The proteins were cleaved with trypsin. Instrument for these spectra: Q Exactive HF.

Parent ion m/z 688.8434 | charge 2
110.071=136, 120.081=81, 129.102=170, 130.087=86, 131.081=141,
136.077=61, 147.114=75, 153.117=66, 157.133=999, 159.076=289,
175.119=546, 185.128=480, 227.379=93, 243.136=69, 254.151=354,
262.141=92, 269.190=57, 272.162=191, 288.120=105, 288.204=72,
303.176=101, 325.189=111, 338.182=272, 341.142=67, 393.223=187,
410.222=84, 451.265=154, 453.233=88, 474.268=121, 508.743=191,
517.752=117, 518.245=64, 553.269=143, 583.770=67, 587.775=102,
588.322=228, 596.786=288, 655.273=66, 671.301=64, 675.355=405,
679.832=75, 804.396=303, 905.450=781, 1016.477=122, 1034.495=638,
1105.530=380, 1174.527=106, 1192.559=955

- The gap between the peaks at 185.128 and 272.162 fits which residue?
  gap=87.034; residue=serine (S); residue mass=87.032

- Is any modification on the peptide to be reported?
  The answer is no.

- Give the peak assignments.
  175.119 -> y1 | 338.182 -> y2 | 451.265 -> y3 | 588.322 -> y4 | 675.355 -> y5 | 804.396 -> y6 | 905.450 -> y7 | 453.233 -> y7²⁺ | 1034.495 -> y8 | 517.752 -> y8²⁺ | 1105.530 -> y9 | 553.269 -> y9²⁺ | 1192.559 -> y10 | 596.786 -> y10²⁺ | 185.128 -> b2 | 272.162 -> b3 | 1016.477 -> y8-H2O | 508.743 -> y8-H2O²⁺ | 1174.527 -> y10-H2O | 587.775 -> y10-H2O²⁺ | 254.151 -> b3-H2O | 325.189 -> b4-H2O | 157.133 -> a2 | 679.832 -> parent-H2O²⁺ | 131.081 -> int SA-CO | 159.076 -> int SA | 288.120 -> int SAE | 110.071 -> H immonium | 136.077 -> Y immonium

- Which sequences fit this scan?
  ALSAETESHIYR (99%)

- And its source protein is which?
  Transmembrane reductase CYB561D2 (CYB561D2, O14569), residues 2 to 13.

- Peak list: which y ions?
  y1, y2, y3, y4, y5, y6, y7, y8, y9 and y10.